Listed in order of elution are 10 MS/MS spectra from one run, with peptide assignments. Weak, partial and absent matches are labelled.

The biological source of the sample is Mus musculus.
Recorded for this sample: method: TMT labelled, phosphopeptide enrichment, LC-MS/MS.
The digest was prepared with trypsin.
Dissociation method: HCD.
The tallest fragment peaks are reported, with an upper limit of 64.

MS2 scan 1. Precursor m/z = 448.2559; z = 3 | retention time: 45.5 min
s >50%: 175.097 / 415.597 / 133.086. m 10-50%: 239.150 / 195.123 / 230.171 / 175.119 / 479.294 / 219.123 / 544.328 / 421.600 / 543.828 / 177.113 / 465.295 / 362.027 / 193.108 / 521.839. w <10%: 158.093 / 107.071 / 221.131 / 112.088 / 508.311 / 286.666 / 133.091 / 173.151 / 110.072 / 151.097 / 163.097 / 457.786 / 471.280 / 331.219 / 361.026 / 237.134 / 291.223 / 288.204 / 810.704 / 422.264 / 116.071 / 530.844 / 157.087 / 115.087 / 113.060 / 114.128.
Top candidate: none found

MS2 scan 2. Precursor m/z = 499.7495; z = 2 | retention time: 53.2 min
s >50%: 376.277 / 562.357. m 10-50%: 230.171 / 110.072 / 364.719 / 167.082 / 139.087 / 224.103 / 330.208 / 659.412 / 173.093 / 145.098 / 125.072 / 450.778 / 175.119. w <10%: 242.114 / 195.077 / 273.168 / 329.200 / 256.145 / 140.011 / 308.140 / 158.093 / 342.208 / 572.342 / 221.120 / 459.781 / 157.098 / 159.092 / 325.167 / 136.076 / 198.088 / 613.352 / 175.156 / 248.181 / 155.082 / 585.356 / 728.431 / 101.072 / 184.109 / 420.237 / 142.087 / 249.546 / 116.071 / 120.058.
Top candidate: not identified

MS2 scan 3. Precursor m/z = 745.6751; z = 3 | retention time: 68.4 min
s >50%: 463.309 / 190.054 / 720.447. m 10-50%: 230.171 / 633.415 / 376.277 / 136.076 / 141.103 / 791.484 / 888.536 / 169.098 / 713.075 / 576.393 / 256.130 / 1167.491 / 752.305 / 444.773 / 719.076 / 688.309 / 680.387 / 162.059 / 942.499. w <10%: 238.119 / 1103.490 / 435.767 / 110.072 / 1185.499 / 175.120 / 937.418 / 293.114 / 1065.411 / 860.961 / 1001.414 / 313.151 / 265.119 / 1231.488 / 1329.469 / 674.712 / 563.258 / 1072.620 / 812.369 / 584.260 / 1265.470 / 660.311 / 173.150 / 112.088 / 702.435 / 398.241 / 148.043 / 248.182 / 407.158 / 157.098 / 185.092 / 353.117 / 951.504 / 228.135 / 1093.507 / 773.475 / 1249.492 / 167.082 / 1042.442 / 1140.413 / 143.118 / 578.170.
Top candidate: none found

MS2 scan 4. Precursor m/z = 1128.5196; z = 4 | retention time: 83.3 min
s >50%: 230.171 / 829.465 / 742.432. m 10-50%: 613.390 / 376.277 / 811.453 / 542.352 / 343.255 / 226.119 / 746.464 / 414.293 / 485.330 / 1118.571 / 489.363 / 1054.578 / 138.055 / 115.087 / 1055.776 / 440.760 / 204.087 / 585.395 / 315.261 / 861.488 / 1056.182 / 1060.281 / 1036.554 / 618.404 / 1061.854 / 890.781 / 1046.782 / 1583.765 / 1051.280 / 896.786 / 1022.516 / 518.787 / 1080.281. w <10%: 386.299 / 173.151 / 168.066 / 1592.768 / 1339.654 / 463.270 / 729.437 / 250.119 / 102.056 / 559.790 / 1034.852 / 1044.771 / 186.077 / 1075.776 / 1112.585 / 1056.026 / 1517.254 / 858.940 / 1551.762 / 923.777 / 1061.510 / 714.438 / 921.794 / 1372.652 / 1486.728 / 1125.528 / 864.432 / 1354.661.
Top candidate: unknown

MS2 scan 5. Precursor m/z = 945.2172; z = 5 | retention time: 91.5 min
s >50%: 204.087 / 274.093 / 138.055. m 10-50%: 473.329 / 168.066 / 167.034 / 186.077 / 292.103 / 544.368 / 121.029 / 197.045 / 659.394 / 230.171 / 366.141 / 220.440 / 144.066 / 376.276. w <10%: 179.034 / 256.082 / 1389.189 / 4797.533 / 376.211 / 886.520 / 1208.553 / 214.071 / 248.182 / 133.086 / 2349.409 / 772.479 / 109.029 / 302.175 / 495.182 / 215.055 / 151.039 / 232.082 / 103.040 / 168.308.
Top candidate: unknown

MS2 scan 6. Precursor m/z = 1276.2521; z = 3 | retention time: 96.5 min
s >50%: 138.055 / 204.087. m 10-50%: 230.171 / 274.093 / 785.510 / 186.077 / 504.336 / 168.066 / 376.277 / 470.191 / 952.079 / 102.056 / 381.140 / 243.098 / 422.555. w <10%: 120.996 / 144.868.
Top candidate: none found

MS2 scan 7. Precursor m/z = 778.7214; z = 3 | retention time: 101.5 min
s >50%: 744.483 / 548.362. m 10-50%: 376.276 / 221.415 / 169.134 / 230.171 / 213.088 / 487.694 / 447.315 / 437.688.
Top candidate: no peptide assigned

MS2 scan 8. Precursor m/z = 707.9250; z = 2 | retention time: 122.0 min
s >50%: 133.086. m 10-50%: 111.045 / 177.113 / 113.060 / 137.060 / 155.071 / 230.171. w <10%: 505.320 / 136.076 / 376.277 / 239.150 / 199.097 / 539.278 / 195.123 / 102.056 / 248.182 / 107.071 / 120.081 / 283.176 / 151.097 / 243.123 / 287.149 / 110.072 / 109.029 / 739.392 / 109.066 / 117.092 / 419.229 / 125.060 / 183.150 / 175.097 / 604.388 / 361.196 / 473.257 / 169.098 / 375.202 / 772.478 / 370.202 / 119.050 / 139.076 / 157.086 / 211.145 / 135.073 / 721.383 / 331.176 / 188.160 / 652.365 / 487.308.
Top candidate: (+229.16)-GQEVPGLEK(+229.16)
Assignment confidence: uncertain
Lower-ranked matches: none
Ion assignments: 102.056 (Imm-E) | 230.171 (tag ion) | 376.277 (y1) | 487.308 (y2-H2O) | 505.320 (y2) | 772.478 (y5)

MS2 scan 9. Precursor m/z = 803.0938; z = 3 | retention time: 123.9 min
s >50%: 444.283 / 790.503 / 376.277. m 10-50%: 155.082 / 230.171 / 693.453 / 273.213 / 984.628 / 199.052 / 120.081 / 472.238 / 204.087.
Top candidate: no confident match

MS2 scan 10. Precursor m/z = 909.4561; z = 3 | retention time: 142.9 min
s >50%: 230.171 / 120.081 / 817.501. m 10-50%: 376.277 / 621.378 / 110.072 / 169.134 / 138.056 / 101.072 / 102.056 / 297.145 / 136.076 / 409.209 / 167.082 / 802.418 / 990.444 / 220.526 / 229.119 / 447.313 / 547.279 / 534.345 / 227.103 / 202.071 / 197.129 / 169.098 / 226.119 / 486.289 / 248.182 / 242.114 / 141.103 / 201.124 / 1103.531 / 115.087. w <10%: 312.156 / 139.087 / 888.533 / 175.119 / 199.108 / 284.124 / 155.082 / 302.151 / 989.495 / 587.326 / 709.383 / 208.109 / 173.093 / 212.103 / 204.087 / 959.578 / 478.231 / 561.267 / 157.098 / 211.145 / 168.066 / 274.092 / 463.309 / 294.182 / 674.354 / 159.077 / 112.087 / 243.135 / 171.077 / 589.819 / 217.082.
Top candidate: not identified